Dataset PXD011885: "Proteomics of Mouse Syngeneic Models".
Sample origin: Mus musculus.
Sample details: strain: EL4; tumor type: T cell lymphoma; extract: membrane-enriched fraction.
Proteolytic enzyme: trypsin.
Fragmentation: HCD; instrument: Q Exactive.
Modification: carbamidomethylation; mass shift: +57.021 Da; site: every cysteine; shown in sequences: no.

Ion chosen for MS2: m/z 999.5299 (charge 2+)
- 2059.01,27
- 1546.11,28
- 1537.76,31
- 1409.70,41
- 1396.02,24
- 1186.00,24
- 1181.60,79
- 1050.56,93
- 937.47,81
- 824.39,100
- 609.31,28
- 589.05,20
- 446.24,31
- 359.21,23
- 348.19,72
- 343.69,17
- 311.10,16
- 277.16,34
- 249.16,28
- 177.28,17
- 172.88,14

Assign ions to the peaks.
a2 at 249.16, b2 at 277.16, b3 at 348.19, y3 at 359.21, y4 at 446.24, y7 at 824.39, y8 at 937.47, y9 at 1050.56, y10 at 1181.60, y12 at 1409.70, y13 at 1537.76

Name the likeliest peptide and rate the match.
#1 YLALQDLMLLSQYSPSR	near certain

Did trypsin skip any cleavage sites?
There are none.

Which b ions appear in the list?
b2 and b3.